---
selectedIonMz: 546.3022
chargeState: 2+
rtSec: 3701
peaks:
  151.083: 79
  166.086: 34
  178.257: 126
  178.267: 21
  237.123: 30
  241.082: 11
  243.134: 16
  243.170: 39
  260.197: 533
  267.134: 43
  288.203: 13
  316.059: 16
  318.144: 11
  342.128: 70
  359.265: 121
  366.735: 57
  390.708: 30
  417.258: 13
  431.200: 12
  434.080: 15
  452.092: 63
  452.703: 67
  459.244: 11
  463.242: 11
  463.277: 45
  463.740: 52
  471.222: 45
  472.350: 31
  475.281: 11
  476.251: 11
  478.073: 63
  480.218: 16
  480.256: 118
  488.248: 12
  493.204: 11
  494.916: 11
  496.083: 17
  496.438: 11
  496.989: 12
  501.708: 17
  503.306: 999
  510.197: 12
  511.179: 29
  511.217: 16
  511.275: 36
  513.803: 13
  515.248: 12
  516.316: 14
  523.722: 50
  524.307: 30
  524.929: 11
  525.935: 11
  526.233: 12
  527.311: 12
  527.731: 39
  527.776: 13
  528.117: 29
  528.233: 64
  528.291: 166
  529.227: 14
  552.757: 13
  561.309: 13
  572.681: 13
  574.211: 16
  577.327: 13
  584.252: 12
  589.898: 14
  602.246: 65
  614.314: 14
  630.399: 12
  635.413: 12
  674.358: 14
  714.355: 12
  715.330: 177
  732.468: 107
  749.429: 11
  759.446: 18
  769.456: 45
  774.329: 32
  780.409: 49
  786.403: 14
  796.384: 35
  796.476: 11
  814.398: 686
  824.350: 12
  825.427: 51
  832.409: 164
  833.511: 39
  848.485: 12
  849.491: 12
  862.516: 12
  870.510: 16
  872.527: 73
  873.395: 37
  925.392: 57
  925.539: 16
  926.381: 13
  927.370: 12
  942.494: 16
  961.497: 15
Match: EETPYLVKI
Reliability: 75%
Not ruled out: EETPYLVKL (confidence 25%)
Leucine and isoleucine cannot be told apart here.
Neutral mass: 1090.590 Da
Fragment assignments (first sequence): {"241.082": "b_2-H2O", "243.170": "y_2-NH3", "260.197": "y_2", "342.128": "b_3-H2O", "359.265": "y_3", "366.735": "y_6²⁺", "417.258": "y_7²⁺", "472.350": "y_4", "602.246": "b_5-H2O", "635.413": "y_5", "715.330": "b_6-H2O", "732.468": "y_6", "814.398": "b_7-H2O", "832.409": "b_7", "833.511": "y_7", "942.494": "b_8-H2O"}

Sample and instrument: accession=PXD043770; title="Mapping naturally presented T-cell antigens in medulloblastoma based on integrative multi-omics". Sample source (organism): Homo sapiens. Experimental condition: material: brain tumor tissue; clinical group: medulloblastoma; extract: HLA class I immunoprecipitation (W6/32). Protease digestion: not performed. Instrument used: Orbitrap Fusion Lumos. Fragmentation used: CID.